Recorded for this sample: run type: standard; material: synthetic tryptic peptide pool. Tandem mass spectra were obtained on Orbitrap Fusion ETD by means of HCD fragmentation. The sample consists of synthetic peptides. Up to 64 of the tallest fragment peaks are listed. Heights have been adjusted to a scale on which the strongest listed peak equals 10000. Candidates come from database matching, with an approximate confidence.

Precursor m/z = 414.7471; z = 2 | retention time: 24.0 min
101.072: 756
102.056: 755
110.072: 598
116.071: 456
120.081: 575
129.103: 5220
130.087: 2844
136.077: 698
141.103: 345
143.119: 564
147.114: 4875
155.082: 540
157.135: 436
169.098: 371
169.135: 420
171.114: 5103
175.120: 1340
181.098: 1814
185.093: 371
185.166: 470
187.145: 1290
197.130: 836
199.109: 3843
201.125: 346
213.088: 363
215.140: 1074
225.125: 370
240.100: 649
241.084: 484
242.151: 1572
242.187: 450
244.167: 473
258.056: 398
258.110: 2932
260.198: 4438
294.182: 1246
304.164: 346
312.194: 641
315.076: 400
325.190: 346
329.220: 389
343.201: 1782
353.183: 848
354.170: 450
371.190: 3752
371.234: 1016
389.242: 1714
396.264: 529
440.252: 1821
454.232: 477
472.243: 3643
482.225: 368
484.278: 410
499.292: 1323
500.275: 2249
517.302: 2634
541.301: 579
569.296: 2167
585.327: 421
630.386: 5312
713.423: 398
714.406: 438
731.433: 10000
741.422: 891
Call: PTIQEIK [confident, 98%]
Modified residues: none; Chemical formula: C37H65N9O12; Calculated monoisotopic mass: 827.4753 Da; Mass error: +5.3 ppm; Matched intensity: 85%; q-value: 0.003; Specificity: one end was not made by the enzyme
Ions assigned:
m/z 147.114: y1
m/z 260.198: y2
m/z 389.242: y3
m/z 517.302: y4
m/z 630.386: y5
m/z 731.433: y6
m/z 199.109: b2
m/z 312.194: b3
m/z 440.252: b4
m/z 569.296: b5
m/z 129.103: y1-H2O
m/z 130.087: y1-NH3
m/z 242.187: y2-H2O
m/z 371.234: y3-H2O
m/z 499.292: y4-H2O
m/z 500.275: y4-NH3
m/z 713.423: y6-H2O
m/z 714.406: y6-NH3
m/z 181.098: b2-H2O
m/z 294.182: b3-H2O
m/z 171.114: a2
m/z 541.301: a5
m/z 187.145: TI-CO internal
m/z 197.130: TI-H2O internal
m/z 215.140: TI internal
m/z 240.100: QE-H2O internal
m/z 242.151: IQ internal
m/z 258.110: QE internal
m/z 325.190: TIQ-H2O internal
m/z 343.201: TIQ internal
m/z 353.183: IQE-H2O internal
m/z 371.190: IQE internal
m/z 472.243: TIQE internal
m/z 484.278: IQEI internal
m/z 101.072: Q immonium
m/z 102.056: E immonium